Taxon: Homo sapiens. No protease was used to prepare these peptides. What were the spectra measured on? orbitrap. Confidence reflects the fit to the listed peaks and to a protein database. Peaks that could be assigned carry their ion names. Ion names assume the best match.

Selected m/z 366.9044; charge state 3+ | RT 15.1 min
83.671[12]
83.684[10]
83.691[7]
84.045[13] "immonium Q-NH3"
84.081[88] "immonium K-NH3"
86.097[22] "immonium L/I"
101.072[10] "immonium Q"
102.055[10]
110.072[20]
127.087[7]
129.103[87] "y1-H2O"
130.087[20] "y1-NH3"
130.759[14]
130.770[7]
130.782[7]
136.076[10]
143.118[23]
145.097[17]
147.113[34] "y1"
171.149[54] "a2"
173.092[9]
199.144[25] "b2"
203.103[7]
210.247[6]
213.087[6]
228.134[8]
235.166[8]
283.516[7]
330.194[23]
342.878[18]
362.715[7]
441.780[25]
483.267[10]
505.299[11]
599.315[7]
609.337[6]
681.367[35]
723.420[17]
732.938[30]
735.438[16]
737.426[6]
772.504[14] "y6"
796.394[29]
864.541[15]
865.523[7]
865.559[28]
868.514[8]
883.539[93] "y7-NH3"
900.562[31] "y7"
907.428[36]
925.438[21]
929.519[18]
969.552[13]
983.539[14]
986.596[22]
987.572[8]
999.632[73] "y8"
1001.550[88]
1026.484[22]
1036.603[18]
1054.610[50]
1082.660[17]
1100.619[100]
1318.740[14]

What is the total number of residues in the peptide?
The peptide has 9 residues.

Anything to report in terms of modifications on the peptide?
Negative.

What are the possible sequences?
VVQQQKLKK [confident, 99%]